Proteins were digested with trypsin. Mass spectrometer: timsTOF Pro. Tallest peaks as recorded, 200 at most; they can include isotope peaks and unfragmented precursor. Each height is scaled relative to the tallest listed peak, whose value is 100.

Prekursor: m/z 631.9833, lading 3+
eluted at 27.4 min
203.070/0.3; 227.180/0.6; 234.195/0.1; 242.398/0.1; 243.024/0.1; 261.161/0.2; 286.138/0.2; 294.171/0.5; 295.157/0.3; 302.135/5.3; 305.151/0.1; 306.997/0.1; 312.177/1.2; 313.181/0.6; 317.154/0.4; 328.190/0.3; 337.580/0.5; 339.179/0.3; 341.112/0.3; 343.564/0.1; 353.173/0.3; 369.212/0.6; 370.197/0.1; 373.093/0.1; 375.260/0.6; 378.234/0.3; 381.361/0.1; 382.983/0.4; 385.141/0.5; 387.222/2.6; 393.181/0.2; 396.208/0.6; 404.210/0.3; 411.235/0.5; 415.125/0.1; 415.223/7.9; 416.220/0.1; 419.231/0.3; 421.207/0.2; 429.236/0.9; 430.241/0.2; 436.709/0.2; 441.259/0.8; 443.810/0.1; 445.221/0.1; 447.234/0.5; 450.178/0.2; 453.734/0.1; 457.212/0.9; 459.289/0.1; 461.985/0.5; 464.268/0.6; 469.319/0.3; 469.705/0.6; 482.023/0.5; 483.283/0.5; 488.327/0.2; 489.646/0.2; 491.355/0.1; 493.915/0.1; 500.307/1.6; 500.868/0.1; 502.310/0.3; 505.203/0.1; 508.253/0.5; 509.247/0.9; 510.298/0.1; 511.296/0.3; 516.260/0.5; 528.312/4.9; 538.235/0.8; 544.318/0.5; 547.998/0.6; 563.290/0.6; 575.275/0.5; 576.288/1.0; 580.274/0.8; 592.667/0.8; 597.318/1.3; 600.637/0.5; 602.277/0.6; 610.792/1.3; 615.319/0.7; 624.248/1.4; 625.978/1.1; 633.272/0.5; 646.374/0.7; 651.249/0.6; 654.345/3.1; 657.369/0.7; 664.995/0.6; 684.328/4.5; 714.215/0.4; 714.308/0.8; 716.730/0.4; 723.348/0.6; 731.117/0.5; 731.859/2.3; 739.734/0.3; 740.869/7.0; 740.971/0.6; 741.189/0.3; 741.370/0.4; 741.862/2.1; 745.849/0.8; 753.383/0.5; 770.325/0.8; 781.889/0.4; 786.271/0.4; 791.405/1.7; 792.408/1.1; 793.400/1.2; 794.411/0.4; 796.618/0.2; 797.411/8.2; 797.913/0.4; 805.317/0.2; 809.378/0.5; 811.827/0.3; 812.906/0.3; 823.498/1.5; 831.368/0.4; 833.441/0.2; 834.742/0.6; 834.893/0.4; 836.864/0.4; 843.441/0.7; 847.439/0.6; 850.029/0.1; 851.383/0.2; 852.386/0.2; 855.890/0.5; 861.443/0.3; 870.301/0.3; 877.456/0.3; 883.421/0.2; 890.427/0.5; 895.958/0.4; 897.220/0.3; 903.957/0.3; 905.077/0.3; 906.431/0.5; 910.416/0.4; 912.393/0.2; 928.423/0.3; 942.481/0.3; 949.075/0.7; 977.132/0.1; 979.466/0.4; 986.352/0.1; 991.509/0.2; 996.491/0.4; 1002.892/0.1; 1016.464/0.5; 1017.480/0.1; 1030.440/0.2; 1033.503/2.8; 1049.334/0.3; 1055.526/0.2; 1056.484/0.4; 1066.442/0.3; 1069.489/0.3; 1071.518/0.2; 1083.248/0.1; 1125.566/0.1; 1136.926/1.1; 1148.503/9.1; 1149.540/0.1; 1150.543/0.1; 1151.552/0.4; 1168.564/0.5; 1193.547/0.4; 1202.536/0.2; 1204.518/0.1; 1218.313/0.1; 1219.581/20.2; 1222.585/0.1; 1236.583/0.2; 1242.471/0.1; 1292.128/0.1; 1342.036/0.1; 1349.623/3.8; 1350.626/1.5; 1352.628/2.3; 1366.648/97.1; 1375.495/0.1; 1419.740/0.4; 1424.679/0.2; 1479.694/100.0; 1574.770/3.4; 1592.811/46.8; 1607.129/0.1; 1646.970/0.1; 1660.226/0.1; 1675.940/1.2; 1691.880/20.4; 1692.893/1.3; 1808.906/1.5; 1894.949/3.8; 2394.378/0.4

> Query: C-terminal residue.
Arginine, i.e. R.

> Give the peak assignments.
y2+ (312.177), y4+ (597.318), y5+ (654.345), y6+ (791.405), y6++ (396.208), y8+ (1033.503), y10+ (1219.581), y11+ (1366.648), y13+ (1592.811), y14+ (1691.880), y15++ (903.957), b2+ (203.070), b3+ (302.135), b4+ (415.223), b5+ (528.312), b8+ (861.443), y2-NH3+ (295.157), y8-NH3+ (1016.464), y10-NH3+ (1202.536), y11-NH3+ (1349.623), y12-NH3++ (731.859), y13-H2O+ (1574.770), b5-H2O+ (510.298), b6-H2O+ (657.369), b8-H2O+ (843.441), b11-H2O+ (1222.585), a4+ (387.222), a5+ (500.307), a8+ (833.441), precursor-H2O+++ (625.978), internal-LF (261.161), internal-DVL (328.190), y6+ iso1 (792.408), y11-NH3+ iso1 (1350.626), y14+ iso1 (1692.893)

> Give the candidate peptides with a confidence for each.
SDVLLFADQNHGWVHR
Estimated probability: 99%

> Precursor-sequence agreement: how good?
Error -0.1 ppm vs. calculated m/z 631.9833.

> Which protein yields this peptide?
Dienelactone hydrolase domain-containing protein (L915_06390, W2LHN9), residues 207 to 222; number of other genes with the same peptide: 1.